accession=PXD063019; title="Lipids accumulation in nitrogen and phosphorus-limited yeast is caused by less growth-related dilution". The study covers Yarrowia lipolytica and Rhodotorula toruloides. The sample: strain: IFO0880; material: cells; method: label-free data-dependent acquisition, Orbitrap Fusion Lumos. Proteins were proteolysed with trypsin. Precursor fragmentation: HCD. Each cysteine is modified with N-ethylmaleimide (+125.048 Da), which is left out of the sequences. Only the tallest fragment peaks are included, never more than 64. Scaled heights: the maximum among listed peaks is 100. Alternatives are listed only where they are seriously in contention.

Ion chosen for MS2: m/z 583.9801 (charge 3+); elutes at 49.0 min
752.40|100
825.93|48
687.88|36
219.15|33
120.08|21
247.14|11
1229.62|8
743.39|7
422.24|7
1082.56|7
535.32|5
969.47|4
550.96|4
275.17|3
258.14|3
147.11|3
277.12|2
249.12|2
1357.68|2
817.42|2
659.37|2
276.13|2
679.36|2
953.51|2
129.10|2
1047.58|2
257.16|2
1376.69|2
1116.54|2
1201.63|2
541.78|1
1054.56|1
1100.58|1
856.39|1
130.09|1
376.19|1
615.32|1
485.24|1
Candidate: VFEGNRPTNSIIFQK
Certainty: 0.50
Next best: VFEGNRPTNSILFQK (0.50)
I/L variants: identical fragment masses.
Observed mass: 1748.918 Da
Fragment assignments, taking the likeliest candidate: 120.08 immonium F | 129.10 y(1)-H2O | 130.09 y(1)-NH3 | 147.11 y(1) | 219.15 a(2) | 247.14 b(2) | 249.12 internal FE-CO | 257.16 y(2)-H2O | 258.14 y(2)-NH3 | 275.17 y(2) | 276.13 internal FQ | 277.12 internal FE | 376.19 b(3) | 422.24 y(3) | 535.32 y(4) | 550.96 y(14)³⁺ | 659.37 y(11)²⁺ | 679.36 y(12)-NH3²⁺ | 687.88 y(12)²⁺ | 743.39 y(13)-H2O²⁺ | 752.40 y(13)²⁺ | 817.42 y(14)-NH3²⁺ | 825.93 y(14)²⁺ | 1047.58 y(9)